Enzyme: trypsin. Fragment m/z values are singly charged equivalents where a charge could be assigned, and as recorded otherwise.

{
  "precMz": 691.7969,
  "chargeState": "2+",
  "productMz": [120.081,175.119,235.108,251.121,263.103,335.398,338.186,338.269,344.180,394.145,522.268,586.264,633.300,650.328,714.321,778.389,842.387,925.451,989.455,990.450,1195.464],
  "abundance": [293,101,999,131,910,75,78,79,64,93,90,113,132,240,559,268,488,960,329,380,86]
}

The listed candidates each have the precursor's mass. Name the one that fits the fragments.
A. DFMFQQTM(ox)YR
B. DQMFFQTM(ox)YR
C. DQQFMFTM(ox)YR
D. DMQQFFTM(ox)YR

Result: A, DFMFQQTM(ox)YR. Tally of matched b and y ions: 8 for A, 4 for B, 3 for C and 3 for D.

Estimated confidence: confident, 99%
Explained peaks: {"immonium F": 120.081, "y1": 175.119, "a2": 235.108, "b2": 263.103, "y2": 338.186, "b3": 394.145, "y4-CH4SO": 522.268, "y4": 586.264, "y5-CH4SO": 650.328, "y5": 714.321, "y6-CH4SO": 778.389, "y6": 842.387, "y7-CH4SO": 925.451, "y7": 989.455, "y7 isotope": 990.450}